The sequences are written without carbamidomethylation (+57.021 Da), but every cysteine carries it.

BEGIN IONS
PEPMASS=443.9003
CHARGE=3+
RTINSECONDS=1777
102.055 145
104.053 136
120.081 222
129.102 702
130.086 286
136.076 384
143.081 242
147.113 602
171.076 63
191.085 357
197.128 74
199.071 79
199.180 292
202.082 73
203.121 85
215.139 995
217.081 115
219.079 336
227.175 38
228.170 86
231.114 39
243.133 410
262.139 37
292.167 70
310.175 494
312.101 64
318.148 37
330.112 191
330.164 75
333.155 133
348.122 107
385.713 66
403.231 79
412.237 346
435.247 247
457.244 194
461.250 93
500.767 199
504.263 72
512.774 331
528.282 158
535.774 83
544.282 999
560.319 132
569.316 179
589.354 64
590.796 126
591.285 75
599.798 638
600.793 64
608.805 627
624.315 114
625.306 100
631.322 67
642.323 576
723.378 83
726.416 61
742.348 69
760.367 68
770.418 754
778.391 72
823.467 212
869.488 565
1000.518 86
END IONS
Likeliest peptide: LESMVKNAFYK
Estimated confidence: 0.99
Alternatives: nothing close
PTMs: none; Cleavages seen: 10 of 10
Interpreted peaks:
* 102.055 = Imm-E
* 104.053 = Imm-M
* 120.081 = Imm-F
* 129.102 = y1-H2O
* 130.086 = y1-NH3
* 136.076 = Imm-Y
* 147.113 = y1
* 191.085 = int. SM-CO
* 199.071 = int. ES-H2O
* 203.121 = int. MV-CO
* 215.139 = a2
* 217.081 = int. ES
* 219.079 = int. SM
* 228.170 = int. VK
* 231.114 = int. MV
* 243.133 = b2
* 292.167 = y2-H2O
* 310.175 = y2
* 318.148 = int. SMV
* 330.112 = int. ESM-H2O
* 330.164 = b3
* 333.155 = int. NAF
* 348.122 = int. ESM
* 385.713 = y6(2+)
* 435.247 = y7(2+)
* 457.244 = y3
* 461.250 = int. KNAF
* 500.767 = y8(2+)
* 528.282 = y4
* 535.774 = y9-NH3(2+)
* 544.282 = y9(2+)
* 599.798 = y10-H2O(2+)
* 608.805 = y10(2+)
* 642.323 = y5
* 770.418 = y6
* 869.488 = y7
* 1000.518 = y8

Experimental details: Synthetic tryptic peptide pools, 1 h LC gradient, Orbitrap Fusion Lumos, DDA with HCD, ion trap CID, ETD fragmentation methods. Sample details: run type: standard; material: synthetic tryptic peptide pool. The fragments were produced by HCD. The peptides are synthetic standards.